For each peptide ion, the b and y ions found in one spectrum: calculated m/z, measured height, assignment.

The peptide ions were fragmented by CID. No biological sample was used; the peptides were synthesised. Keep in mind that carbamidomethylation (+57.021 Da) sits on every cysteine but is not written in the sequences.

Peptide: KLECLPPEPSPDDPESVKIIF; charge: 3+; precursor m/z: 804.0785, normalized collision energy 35
279.170 4 y2
371.229 2 b3
392.254 1 y3
466.776 10 y8^2
484.250 5 b8^2
520.349 9 y4
524.290 1 y9^2
532.776 2 b9^2
576.292 9 b10^2
619.418 4 y5
624.818 2 b11^2
630.330 52 y11^2
644.344 59 b5
673.846 3 y12^2
682.332 3 b12^2
706.450 6 y6
722.372 94 y13^2
739.845 37 b13^2
741.396 7 b6
786.893 6 y14^2
788.372 6 b14^2
835.492 13 y7
838.449 2 b7
852.893 4 b15^2
883.946 100 y16^2
896.409 2 b16^2
932.545 18 y8
940.488 4 y17^2
945.943 11 b17^2
967.492 61 b8
1009.991 7 b18^2
1020.503 1 y18^2
1047.572 4 y9
1064.544 3 b9
1066.533 86 b19^2
1085.025 2 y19^2
1123.075 64 b20^2
1141.567 7 y20^2
1151.577 22 b10
1162.599 1 y10
1248.629 3 b11
1259.652 8 y11
1443.737 3 y13
1478.683 4 b13

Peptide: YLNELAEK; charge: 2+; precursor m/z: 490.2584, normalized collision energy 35
276.155 2 y2
277.155 23 b2
347.193 4 y3
391.198 3 b3
460.277 5 y4
520.240 2 b4
589.319 7 y5
633.324 2 b5
703.362 100 y6
704.361 26 b6
816.446 9 y7
833.404 2 b7

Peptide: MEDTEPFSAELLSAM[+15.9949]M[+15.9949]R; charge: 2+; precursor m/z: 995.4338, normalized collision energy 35
376.117 4 b3
469.190 7 y3
477.165 3 b4
540.227 10 y4
570.773 3 y10^2
606.208 16 b5
627.259 47 y5
692.834 10 y12^2
740.343 24 y6
757.355 1 y13^2
807.879 2 y14^2
850.329 5 b7
853.427 19 y7
865.392 3 y15^2
937.361 7 b8
982.470 20 y8
1008.398 3 b9
1053.507 14 y9
1137.440 8 b10
1140.539 18 y10
1250.525 10 b11
1287.607 3 y11
1363.609 25 b12
1384.660 100 y12
1450.641 6 b13
1513.703 4 y13
1521.678 3 b14
1614.750 2 y14
1668.713 1 b15

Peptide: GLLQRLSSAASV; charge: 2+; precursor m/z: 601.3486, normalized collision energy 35
205.118 17 y2
276.155 9 y3
284.197 5 b3
341.224 3 b6^2
347.193 4 y4
384.740 2 b7^2
395.725 4 y8^2
412.255 5 b4
428.256 4 b8^2
434.225 19 y5
459.754 4 y9^2
463.775 8 b9^2
499.293 43 b10^2
516.296 14 y10^2
521.257 13 y6
542.809 100 b11^2
568.357 12 b5
572.838 29 y11^2
634.341 4 y7
681.441 17 b6
768.473 37 b7
790.442 5 y8
855.505 18 b8
918.500 6 y9
926.542 41 b9
997.579 63 b10
1031.584 2 y10
1084.611 2 b11

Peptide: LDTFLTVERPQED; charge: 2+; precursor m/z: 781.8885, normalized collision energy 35
263.087 1 y2
330.166 3 b3
391.146 2 y3
477.234 8 b4
488.199 63 y4
538.293 1 b9^2
543.775 1 y9^2
590.318 15 b5
617.309 3 y10^2
644.300 57 y5
650.848 5 b11^2
667.833 5 y11^2
691.366 11 b6
715.370 32 b12^2
725.346 2 y12^2
773.342 61 y6
790.435 4 b7
872.411 33 y7
919.477 18 b8
973.458 62 y8
1075.578 100 b9
1086.543 18 y9
1172.631 1 b10
1233.611 3 y10
1300.690 8 b11

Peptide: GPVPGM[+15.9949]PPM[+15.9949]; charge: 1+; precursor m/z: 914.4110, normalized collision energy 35
263.106 1 y2
360.159 45 y3
507.194 2 y4
555.260 19 b6
652.312 2 b7
661.268 100 y6
749.365 1 b8
760.337 5 y7

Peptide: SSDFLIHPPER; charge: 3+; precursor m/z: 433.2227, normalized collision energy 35
175.071 7 b2
249.637 4 y4^2
290.098 3 b3
318.167 9 y5^2
374.709 11 y6^2
401.214 2 y3
498.267 8 y4
504.785 16 y8^2
550.251 2 b5
562.275 100 b10^2
605.814 6 y10^2
635.326 2 y5

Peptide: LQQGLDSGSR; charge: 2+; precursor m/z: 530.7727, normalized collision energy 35
175.119 2 y1
242.150 35 b2
262.151 2 y2
319.172 5 y3
370.208 12 b3
406.204 13 y4
410.201 18 y8^2
427.230 3 b4
474.231 26 y9^2
521.231 58 y5
540.314 4 b5
634.315 5 y6
655.341 10 b6
691.337 37 y7
742.373 2 b7
799.394 1 b8
819.396 100 y8
886.427 2 b9

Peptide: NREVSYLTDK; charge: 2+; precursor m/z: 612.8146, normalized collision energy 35
262.140 26 y2
271.151 6 b2
363.187 44 y3
375.182 3 b6^2
400.194 15 b3
413.221 9 y7^2
431.725 5 b7^2
476.271 20 y4
477.743 6 y8^2
482.248 14 b8^2
499.262 36 b4
539.762 6 b9^2
555.793 15 y9^2
586.294 33 b5
639.335 14 y5
726.367 23 y6
749.358 56 b6
825.435 18 y7
862.442 100 b7
954.478 17 y8
963.489 61 b8
1078.516 98 b9

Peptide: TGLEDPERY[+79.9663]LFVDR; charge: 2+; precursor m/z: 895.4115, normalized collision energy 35
272.160 1 b3
290.146 2 y2
389.214 2 y3
516.230 2 b5
524.752 3 y7^2
536.283 5 y4
571.232 1 b9^2
589.274 10 y8^2
613.283 1 b6
637.800 100 y9^2
649.367 2 y5
695.314 13 y10^2
742.325 2 b7
750.842 5 b12^2
759.835 1 y11^2
816.377 12 y12^2
844.888 4 y13^2
1048.498 3 y7
1141.456 2 b9
1177.540 2 y8
1254.540 5 b10
1274.593 7 y9
1401.609 3 b11
1500.677 4 b12
1518.662 1 y11
1615.704 10 b13

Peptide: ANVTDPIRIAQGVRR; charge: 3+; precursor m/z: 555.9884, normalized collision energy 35
175.119 6 y1
186.087 20 b2
285.156 10 b3
308.188 2 y5^2
331.220 2 y2
343.706 1 y6^2
386.203 4 b4
400.248 1 y7^2
430.288 2 y3
478.299 8 y8^2
487.310 6 y4
490.780 1 b9^2
501.230 8 b5
526.298 9 b10^2
534.841 4 y9^2
583.367 100 y10^2
598.283 3 b6
615.369 4 y5
640.881 36 y11^2
668.373 1 b13^2
686.406 1 y6
691.405 63 y12^2
711.367 6 b7
740.939 51 y13^2
746.423 17 b14^2
797.960 5 y14^2
799.490 2 y7
1051.589 1 b10

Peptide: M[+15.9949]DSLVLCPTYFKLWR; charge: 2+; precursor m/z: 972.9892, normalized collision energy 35
350.102 3 b3
361.198 3 y2
463.186 5 b4
474.282 5 y3
562.254 11 b5
602.377 5 y4
635.824 3 y9^2
675.338 8 b6
692.366 8 y10^2
741.900 11 y11^2
749.446 8 y5
798.442 5 y12^2
835.369 11 b7
841.958 68 y13^2
899.471 5 y14^2
912.509 8 y6
932.422 11 b8
1013.557 5 y7
1110.609 100 y8
1270.640 92 y9
1383.724 74 y10
1482.793 18 y11
1584.780 3 b13
1770.859 3 b14

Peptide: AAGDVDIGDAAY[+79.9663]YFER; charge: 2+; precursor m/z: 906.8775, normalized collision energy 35
304.162 2 y2
315.130 3 b4
414.198 5 b5
451.230 7 y3
529.225 10 b6
586.226 3 y9^2
614.293 4 y4
642.309 22 b7
699.331 4 b8
700.282 3 y11^2
749.816 4 y12^2
807.330 5 y13^2
814.358 11 b9
835.840 7 y14^2
857.323 32 y5
871.359 3 y15^2
885.395 13 b10
928.360 26 y6
956.432 9 b11
999.397 22 y7
1114.424 18 y8
1171.446 100 y9
1284.530 23 y10
1362.525 4 b13
1399.557 31 y11
1498.625 4 y12
1509.593 1 b14
1638.636 6 b15

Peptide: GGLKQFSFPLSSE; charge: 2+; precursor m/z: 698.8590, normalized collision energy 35
228.134 10 b3
235.092 2 y2
322.124 5 y3
356.229 11 b4
481.758 2 b9^2
484.288 3 b5
532.261 72 y5
538.300 3 b10^2
581.816 5 b11^2
585.295 100 y10^2
625.332 11 b12^2
631.356 10 b6
641.838 3 y11^2
670.348 5 y12^2
679.330 14 y6
718.388 9 b7
766.362 8 y7
865.457 74 b8
913.430 3 y8
962.509 1 b9
1041.489 4 y9
1075.594 17 b10
1162.625 7 b11
1249.658 6 b12